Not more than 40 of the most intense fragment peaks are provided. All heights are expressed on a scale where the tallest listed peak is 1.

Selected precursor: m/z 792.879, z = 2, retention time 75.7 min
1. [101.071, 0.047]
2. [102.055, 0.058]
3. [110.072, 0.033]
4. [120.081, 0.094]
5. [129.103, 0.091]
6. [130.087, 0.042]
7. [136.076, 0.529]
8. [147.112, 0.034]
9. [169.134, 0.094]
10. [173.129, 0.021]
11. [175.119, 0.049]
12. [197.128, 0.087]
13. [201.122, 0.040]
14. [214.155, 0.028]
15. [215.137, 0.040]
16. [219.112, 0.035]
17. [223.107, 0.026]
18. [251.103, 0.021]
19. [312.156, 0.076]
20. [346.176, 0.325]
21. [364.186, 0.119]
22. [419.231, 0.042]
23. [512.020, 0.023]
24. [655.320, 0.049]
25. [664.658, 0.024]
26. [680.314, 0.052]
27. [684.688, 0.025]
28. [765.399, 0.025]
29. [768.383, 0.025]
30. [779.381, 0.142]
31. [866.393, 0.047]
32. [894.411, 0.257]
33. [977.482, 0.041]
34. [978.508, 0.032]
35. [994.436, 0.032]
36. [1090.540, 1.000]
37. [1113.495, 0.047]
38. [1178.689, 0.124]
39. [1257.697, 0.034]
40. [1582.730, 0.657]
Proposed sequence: LSYMPVDVTC[Carbamidomethyl]FPR
ID confidence: 99%
Alternatives: nothing close
Molecular formula: C71H109N17O20S2
Theoretical neutral mass: 1583.7476 Da
Matched intensity: 64%
Backbone bonds with an ion: 7 of 12
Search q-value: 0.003
Observed mass: 1583.743 Da
Assigned peaks:
y1 175.12
y5 680.31
y6 779.38
y7 894.41
y9 1090.54
b2 201.12
b3 364.19
b3-18 346.18
a2 173.13
int(PV-28) 169.13
int(PV) 197.13
int(SY-28) 223.11
int(SY) 251.10
int(PVD) 312.16
immonium F 120.08
immonium Y 136.08

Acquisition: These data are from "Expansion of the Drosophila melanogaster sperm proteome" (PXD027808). Source species: Drosophila melanogaster. Conditions of this sample: strain: w1118; material: sperm from seminal vesicles; time: 7 days old; medium: cornmeal medium. Digested with trypsin. Acquisition was done on Q Exactive.